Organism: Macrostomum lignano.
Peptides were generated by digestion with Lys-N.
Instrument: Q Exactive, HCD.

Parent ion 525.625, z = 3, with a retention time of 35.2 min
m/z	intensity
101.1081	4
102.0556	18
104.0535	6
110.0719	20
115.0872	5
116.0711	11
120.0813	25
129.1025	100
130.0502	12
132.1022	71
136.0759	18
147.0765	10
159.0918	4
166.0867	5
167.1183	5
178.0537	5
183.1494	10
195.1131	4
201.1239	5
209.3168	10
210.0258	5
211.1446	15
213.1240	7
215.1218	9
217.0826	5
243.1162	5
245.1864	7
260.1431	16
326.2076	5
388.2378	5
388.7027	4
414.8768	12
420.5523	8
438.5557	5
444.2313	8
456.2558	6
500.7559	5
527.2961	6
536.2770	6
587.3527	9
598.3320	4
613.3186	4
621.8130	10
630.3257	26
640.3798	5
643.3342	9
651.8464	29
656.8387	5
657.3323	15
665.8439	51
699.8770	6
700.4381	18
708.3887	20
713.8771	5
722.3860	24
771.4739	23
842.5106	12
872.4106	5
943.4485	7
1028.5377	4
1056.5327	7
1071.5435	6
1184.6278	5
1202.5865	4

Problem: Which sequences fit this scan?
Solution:
- KMKSEEAALRDALL 99%

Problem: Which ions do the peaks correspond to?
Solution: a1 (101.1081) | imm. E (102.0556) | imm. M (104.0535) | y1 (132.1022) | b2-NH3 (243.1162) | y2 (245.1864) | b2 (260.1431) | b3 (388.2378) | int(ALRD) (456.2558) | y5 (587.3527) | b11-NH3++ (621.8130) | b11++ (630.3257) | b12-H2O++ (656.8387) | b12-NH3++ (657.3323) | b12++ (665.8439) | y6 (700.4381) | b13-NH3++ (713.8771) | b13++ (722.3860) | y7 (771.4739) | y8 (842.5106)

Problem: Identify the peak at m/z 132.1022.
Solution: The m/z 132.1022 peak is y1, meaning the last residue (L), charge 1+.

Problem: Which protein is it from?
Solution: Rootletin (A0A1I8IN59), residues 841 to 854 (not unique: other genes encoding it, 4).

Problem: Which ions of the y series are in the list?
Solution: y1, y2, y5, y6, y7 and y8.

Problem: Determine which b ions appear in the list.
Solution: b2, b3, b11, b12 and b13.